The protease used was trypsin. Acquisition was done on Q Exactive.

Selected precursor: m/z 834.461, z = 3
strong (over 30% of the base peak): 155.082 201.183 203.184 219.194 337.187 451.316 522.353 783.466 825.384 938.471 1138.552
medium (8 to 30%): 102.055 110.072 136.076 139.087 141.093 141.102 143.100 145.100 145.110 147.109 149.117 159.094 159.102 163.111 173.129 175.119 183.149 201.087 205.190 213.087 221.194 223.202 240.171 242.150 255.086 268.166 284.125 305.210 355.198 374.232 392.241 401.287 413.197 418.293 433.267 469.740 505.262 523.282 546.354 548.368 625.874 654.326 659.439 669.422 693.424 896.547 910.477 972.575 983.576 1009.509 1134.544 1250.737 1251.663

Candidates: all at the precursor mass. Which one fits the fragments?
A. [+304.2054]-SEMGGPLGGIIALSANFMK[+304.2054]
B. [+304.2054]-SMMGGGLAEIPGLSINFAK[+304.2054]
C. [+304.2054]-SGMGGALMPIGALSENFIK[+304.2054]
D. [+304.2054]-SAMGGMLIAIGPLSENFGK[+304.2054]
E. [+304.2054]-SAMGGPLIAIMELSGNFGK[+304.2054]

Final answer: B, [+304.2054]-SMMGGGLAEIPGLSINFAK[+304.2054]. b and y ions matched: 2 for A, 15 for B, 3 for C, 2 for D and 2 for E.

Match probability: 0.99
Peak identities: 102.055 imm. E, 242.150 int(GLA), 268.166 int(IPG), 305.210 tag ion, 355.198 int(PGLS), 392.241 b(1)+, 451.316 y(1)+, 522.353 y(2)+, 523.282 b(2)+, 625.874 y(9)++, 654.326 b(3)+, 669.422 y(3)+, 783.466 y(4)+, 825.384 b(6)+, 896.547 y(5)+, 910.477 a(7)+, 938.471 b(7)+, 983.576 y(6)+, 1009.509 b(8)+, 1138.552 b(9)+, 1250.737 y(9)+